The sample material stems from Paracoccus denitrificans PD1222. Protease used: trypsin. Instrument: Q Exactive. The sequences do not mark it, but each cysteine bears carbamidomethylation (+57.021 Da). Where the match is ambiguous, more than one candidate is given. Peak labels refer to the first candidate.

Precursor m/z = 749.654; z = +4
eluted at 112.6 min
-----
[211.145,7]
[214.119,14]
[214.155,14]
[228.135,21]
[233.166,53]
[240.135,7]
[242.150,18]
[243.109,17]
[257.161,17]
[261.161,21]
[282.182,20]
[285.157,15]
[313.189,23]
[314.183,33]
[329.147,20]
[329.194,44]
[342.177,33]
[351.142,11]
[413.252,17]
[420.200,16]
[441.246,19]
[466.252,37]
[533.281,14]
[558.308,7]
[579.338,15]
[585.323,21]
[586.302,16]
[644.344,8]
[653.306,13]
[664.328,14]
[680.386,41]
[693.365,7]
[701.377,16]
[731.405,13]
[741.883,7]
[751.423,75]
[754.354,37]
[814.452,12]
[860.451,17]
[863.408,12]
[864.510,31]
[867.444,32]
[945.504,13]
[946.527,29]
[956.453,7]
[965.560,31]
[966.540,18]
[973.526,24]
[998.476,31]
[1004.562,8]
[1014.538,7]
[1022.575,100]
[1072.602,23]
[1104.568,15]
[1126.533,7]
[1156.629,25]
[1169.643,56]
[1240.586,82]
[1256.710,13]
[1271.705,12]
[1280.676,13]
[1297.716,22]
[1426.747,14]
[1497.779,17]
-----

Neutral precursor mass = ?
First m/z − 1.00728, then × 4: 2994.587 Da.

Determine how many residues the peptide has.
It has 30 residues.

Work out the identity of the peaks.
y3 = 329.194; y4 = 466.252; y5 = 579.338; y6 = 680.386; y7 = 751.423; y8 = 864.510; y9 = 965.560; y10 = 1022.575; y11 = 1169.643; y11^2 = 585.323; y12 = 1297.716; y13 = 1426.747; y14 = 1497.779; y18^2 = 946.527; b3 = 228.135; b4 = 285.157; b5 = 342.177; b6 = 441.246; b12 = 1104.568; b15^2 = 693.365; y10-18 = 1004.562; y12-17 = 1280.676; y19-17^2 = 973.526; a4 = 257.161; a5 = 314.183; a6 = 413.252; internal-LP = 211.145; internal-GGV = 214.119; internal-GAGG = 243.109; internal-APL = 282.182; internal-AEQ = 329.147; internal-PNHA = 420.200

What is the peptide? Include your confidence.
VGAGGVMLPNHAPLAIAEQFGTLATIHGPR 99%
Likely also present: QLAIVLESVGLAER, 2+, precursor 749.44. Ions: b2 = 242.150; b3 = 313.189; y7 = 731.405; y8 = 860.451; y10 = 1072.602